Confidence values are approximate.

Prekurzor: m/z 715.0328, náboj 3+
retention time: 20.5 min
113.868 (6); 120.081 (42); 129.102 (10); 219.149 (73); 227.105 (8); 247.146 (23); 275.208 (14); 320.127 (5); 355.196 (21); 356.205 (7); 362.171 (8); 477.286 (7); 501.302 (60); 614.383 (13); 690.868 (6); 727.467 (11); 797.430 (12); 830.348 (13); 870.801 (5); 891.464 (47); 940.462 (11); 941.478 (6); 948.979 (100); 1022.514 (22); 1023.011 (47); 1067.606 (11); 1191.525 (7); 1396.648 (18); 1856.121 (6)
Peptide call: VFDGMGRPTDGGPEIIPEKK
Reliability: 99%
Also possible: none found
PTMs: none
Molecular formula: C94H151N25O30S
Calculated mass: 2142.0779 Da
Error: -0.6 ppm
Bond coverage: 11 of 19
Protein's organism: Eubacterium maltosivorans
Order taken from the database: G4-M5, G6-R7, P8-D10, P13-E14, P17-E18
Fragment matches: 275.21 = y2, 501.30 = y4, 614.38 = y5, 727.47 = y6, 477.29 = y8^2, 1067.61 = y10, 690.87 = y13^2, 797.43 = y15^2, 891.46 = y17^2, 948.98 = y18^2, 1022.51 = y19^2, 247.15 = b2, 362.17 = b3, 129.10 = y1-H2O, 940.46 = y18-NH3^2, 219.15 = a2, 355.20 = internal PEK, 120.08 = Imm-F, 1023.01 = y19^2 13C

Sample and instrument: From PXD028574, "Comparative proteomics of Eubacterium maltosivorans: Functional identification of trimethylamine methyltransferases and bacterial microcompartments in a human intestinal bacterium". Source species: Eubacterium maltosivorans. Experimental condition: material: cells; medium: basal medium with 2.5 g/L peptone and 2.5 g/L yeast extract; time: late exponential phase. The protein sample was treated with trypsin for digestion. Tandem mass spectra were obtained on Orbitrap Exploris 480 by means of HCD fragmentation.